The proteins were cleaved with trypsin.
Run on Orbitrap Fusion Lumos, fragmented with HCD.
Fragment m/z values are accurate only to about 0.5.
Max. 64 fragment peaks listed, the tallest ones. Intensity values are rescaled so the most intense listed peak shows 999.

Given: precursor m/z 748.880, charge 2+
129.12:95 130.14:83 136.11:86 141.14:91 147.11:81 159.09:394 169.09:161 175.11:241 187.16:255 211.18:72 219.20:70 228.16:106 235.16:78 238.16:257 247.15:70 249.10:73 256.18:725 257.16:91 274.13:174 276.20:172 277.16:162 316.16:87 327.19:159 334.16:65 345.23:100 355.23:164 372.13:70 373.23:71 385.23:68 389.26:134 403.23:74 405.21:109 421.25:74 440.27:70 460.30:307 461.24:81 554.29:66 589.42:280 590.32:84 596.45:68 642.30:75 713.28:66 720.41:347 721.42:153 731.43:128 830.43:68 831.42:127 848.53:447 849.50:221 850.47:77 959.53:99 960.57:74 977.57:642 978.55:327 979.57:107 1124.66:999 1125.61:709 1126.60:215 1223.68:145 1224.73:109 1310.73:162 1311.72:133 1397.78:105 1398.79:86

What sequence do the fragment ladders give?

Converting the precursor at m/z 748.880 (2+) to neutral mass gives 1495.745 Da.

Here is the y series, read from the C-terminus and starting from water plus a proton (19.018):
y1 175.11: +156.09 = R
y2 276.20: +101.09 = T
y3 389.26: +113.06 = L/I
y4 460.30: +71.04 = A
y5 589.42: +129.12 = E
y6 720.41: +130.99 = M
y7 848.53: +128.12 = K/Q
y8 977.57: +129.04 = E
y9 1124.66: +147.09 = F
y10 1223.68: +99.02 = V
y11 1310.73: +87.05 = S
y12 1397.78: +87.05 = S
Intact peptide (MH+) less the final y ion: 98.97 = V

b ions in order from the N-terminus, measured from a proton (1.007):
b ion 187.16: +186.15 = a gap that fits W, or A + D, or E + G, or S + V (order open)
b ion 274.13: +86.97 = S
b ion 373.23: +99.10 = V

It matches VSSVFEQMEALTR, which is 1495.734 Da by calculation. Telling L from I or K from Q takes more than these masses.

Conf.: 0.99
Fragment ions:
mz,ion
159.09,a2+
169.09,b2-H2O+
175.11,y1+
187.16,b2+
256.18,b3-H2O+
274.13,b3+
276.20,y2+
345.23,a4+
355.23,b4-H2O+
372.13,y3-NH3+
373.23,b4+
389.26,y3+
460.30,y4+
461.24,y4+ 13C
589.42,y5+
590.32,y5+ 13C
720.41,y6+
721.42,y6+ 13C
830.43,y7-H2O+
831.42,y7-NH3+
848.53,y7+
849.50,y7+ 13C
959.53,y8-H2O+
977.57,y8+
978.55,y8+ 13C
1124.66,y9+
1125.61,y9+ 13C
1223.68,y10+
1224.73,y10+ 13C
1310.73,y11+
1311.72,y11+ 13C
1397.78,y12+
1398.79,y12+ 13C